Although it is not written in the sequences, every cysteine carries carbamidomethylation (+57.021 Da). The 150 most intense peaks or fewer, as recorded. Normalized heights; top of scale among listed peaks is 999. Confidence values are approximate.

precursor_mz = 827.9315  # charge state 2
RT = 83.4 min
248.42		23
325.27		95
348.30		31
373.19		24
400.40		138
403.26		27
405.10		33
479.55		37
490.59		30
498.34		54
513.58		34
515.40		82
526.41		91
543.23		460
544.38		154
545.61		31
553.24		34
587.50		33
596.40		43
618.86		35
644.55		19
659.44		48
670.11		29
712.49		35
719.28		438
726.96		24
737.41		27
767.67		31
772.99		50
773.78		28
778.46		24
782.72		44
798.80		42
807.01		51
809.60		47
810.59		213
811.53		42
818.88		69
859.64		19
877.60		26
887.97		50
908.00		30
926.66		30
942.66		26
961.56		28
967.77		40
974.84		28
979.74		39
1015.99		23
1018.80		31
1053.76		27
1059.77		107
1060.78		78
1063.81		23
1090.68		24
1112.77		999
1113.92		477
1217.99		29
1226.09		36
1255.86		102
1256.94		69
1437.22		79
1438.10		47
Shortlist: {"M[Oxidation]APNIPLEMELPGVK": "99%"}
Modifications: oxidation on M1
Monoisotopic mass: 1653.8470 Da
Matched intensity: 58%
Cleavages seen: 4 of 14
Protein match: PDZ and LIM domain protein 3 (Pdlim3, A0A1B0GSX6)
Position in protein: 170-184
Taxon: Mus musculus
Stretches of unproven order: M1-A2, P3-I5, P6-E10, P12-K15
Ion assignments: y10 = 1112.77, y10 M+1 = 1113.92, b5 = 543.23, y13^2 = 719.28, b5 M+1 = 544.38, y4 = 400.40, b11 = 1255.86, b5-NH3 = 526.41, a5 = 515.40, b11 M+1 = 1256.94, y5 = 513.58

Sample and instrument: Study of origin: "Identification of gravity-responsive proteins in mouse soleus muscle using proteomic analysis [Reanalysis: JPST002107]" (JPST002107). Sample from Mus musculus. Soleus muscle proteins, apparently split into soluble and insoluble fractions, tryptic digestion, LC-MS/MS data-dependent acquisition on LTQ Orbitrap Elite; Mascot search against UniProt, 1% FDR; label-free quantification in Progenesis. Proteolytic enzyme: trypsin. Spectra were recorded on LTQ Orbitrap Elite using CID fragmentation. Fragment m/z values are accurate only to about 0.5.